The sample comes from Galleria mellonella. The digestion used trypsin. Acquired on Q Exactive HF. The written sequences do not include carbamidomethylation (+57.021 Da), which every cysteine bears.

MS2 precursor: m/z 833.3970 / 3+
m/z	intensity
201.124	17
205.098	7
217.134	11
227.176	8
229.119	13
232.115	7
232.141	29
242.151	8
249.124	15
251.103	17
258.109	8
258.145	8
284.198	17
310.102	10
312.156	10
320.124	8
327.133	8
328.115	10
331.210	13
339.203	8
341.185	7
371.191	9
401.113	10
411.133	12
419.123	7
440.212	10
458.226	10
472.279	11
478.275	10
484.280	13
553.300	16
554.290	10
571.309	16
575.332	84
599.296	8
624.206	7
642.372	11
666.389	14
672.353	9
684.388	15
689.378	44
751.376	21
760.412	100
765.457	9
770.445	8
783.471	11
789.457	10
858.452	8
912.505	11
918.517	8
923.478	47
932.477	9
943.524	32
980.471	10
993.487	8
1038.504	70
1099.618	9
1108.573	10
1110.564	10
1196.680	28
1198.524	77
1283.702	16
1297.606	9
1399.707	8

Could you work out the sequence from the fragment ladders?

Charge 3+ and m/z 833.3970 put the neutral mass of the precursor at 2497.169 Da.

In the y series, reading runs from the C-terminus and begins at water plus a proton (19.018):
y2 232.141: +213.123 = maybe G + R, or N + V; order not shown
y3 331.210: +99.069 = V
y4 478.275: +147.065 = F
y5 575.332: +97.057 = P
y6 689.378: +114.046 = N
y7 760.412: +71.034 = A
y8 923.478: +163.066 = Y
y9 1038.504: +115.026 = perhaps D
y10 1198.524: +160.020 = C(+57.02)
y11 1297.606: +99.082 = V
Last y -> MH+ (whole peptide): 1200.57 = a gap, not read here

b ladder, read from the N-terminal end, beginning with a proton (1.007):
b2 227.176: +226.169 = perhaps L/I + L/I
b4 484.280: +257.104 = maybe A + W, or E + Q; order not shown
b5 571.309: +87.029 = S
b6 684.388: +113.079 = L/I
b7 783.471: +99.083 = V
b8 912.505: +129.034 = E

From b 912.505, y 1297.606 and the neutral mass: 289.07 = maybe C(+57.02) + E; order not shown

Combined: <226.169><257.104>SLVE<289.07>VC<115.026>YANPFV<213.123>. These steps give only the mass of each gap. I and L are not distinguished.

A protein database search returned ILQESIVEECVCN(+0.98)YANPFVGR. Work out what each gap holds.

Gap 226.169 -> IL (226.168)
Gap 257.104 -> QE (257.101)
Gap 289.07 -> EC(+57.02) (289.073)
Gap 115.026 -> N(+0.98) (115.027)
Gap 213.123 -> GR (213.123)
Whole peptide: calculated 2497.162 Da, measured 2497.169.

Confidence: almost certain
Peak labels:
- 201.124: internal-SI
- 227.176: b2
- 229.119: internal-VE
- 232.141: y2
- 242.151: internal-LQ
- 258.109: internal-QE
- 331.210: y3
- 371.191: internal-LQE
- 401.113: internal-EEC-H2O
- 419.123: internal-EEC
- 458.226: internal-LQES
- 478.275: y4
- 484.280: b4
- 553.300: b5-H2O
- 554.290: b5-NH3
- 571.309: b5
- 575.332: y5
- 666.389: b6-H2O
- 672.353: y6-NH3
- 684.388: b6
- 689.378: y6
- 760.412: y7
- 765.457: b7-H2O
- 783.471: b7
- 912.505: b8
- 923.478: y8
- 1038.504: y9
- 1198.524: y10
- 1297.606: y11